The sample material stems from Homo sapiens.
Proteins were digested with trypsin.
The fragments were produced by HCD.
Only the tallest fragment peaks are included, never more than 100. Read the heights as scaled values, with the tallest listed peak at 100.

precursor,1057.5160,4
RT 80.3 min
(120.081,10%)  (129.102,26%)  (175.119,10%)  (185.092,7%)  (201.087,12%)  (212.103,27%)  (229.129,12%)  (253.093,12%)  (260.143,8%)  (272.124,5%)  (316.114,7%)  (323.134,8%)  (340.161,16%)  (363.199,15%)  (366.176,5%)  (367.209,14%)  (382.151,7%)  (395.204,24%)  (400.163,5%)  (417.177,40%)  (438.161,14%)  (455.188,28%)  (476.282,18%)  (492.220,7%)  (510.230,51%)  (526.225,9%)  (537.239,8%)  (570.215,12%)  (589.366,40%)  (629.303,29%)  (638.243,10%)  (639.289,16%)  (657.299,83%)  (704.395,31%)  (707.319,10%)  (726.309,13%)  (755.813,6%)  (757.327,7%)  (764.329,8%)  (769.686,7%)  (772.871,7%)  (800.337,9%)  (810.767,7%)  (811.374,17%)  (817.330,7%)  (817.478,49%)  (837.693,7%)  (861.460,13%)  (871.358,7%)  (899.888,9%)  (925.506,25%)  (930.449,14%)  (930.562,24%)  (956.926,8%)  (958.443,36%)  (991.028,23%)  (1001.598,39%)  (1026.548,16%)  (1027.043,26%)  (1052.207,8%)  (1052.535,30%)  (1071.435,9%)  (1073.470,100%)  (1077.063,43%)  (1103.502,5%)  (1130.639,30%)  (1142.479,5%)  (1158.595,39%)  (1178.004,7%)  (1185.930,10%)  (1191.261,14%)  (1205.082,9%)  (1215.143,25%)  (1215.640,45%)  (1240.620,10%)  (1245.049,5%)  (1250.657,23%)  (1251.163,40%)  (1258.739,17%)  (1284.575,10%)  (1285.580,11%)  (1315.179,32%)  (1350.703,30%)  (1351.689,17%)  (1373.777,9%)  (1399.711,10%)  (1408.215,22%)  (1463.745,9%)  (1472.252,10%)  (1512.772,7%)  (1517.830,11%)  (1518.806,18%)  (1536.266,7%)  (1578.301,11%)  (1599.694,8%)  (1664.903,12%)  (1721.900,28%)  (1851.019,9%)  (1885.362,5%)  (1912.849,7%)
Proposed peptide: GSIHDFPGFDPNQDAEALYTAMKGFGSDKEAILDIITSR - confident, 99%
PTMs: none
Elemental formula: C187H284N48O62S
Explained intensity: 81%
Annotated peaks: [(175.119, "y1"), (363.199, "y3"), (476.282, "y4"), (589.366, "y5"), (704.395, "y6"), (817.478, "y7"), (930.562, "y8"), (1001.598, "y9"), (1130.639, "y10"), (1258.739, "y11"), (1373.777, "y12"), (1517.830, "y14"), (1664.903, "y15"), (1721.900, "y16"), (861.460, "y16++"), (925.506, "y17++"), (991.028, "y18++"), (1026.548, "y19++"), (1077.063, "y20++"), (1158.595, "y21++"), (1215.143, "y22++"), (1250.657, "y23++"), (1315.179, "y24++"), (1350.703, "y25++"), (1408.215, "y26++"), (1472.252, "y27++"), (1052.207, "y29+++"), (395.204, "b4"), (510.230, "b5"), (657.299, "b6"), (811.374, "b8"), (958.443, "b9"), (1073.470, "b10"), (537.239, "b10++"), (1284.575, "b12"), (764.329, "b14++"), (899.888, "b17++"), (1399.711, "y26-NH3++"), (1463.745, "y27-NH3++"), (492.220, "b5-H2O"), (639.289, "b6-H2O"), (755.813, "b14-NH3++"), (1245.049, "b23-NH3++"), (367.209, "a4"), (629.303, "a6"), (930.449, "a9"), (201.087, "int AE"), (212.103, "int PN"), (253.093, "int HD"), (260.143, "int MK"), (272.124, "int AEA"), (316.114, "int DAE"), (340.161, "int PNQ"), (366.176, "int IHD"), (400.163, "int HDF"), (417.177, "int DFPG"), (455.188, "int DPNQ"), (526.225, "int PNQDA"), (120.081, "immonium F"), (1027.043, "y19++ isotope"), (1052.535, "y29+++ isotope"), (1215.640, "y22++ isotope"), (1251.163, "y23++ isotope"), (1285.580, "b12 isotope")]